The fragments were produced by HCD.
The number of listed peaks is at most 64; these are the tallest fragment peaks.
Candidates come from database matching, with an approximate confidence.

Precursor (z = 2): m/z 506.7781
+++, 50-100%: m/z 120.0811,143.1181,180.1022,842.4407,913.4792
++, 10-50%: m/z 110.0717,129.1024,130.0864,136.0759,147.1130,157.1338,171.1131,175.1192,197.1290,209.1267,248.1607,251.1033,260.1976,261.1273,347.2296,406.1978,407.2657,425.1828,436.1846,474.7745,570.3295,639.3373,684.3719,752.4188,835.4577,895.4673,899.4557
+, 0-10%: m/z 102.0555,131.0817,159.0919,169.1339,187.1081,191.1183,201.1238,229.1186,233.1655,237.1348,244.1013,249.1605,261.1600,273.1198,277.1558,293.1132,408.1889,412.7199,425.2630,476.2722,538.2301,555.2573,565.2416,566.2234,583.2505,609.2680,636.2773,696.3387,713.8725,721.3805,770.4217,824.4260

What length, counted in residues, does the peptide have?
9 amino acid residues.

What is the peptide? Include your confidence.
VAGTNYFIK
Est. probability: 99%

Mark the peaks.
147.1130 y1+ | 260.1976 y2+ | 407.2657 y3+ | 570.3295 y4+ | 684.3719 y5+ | 842.4407 y7+ | 913.4792 y8+ | 171.1131 b2+ | 129.1024 y1-H2O+ | 130.0864 y1-NH3+ | 277.1558 y4-NH3++ | 824.4260 y7-H2O+ | 412.7199 y7-H2O++ | 895.4673 y8-H2O+ | 143.1181 a2+ | 233.1655 FI-CO internal | 261.1600 FI internal | 273.1198 GTN internal | 425.1828 NYF internal | 436.1846 GTNY internal | 120.0811 imm(F) | 136.0759 imm(Y)

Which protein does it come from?
Cystatin-B (CSTB, P04080), residues 48 to 56.

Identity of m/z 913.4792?
For m/z 913.4792, the assignment is y8+: the last 8 residues (AGTNYFIK), charge 1+.

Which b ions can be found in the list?
b2.

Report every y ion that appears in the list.
y1, y2, y3, y4, y5, y7 and y8.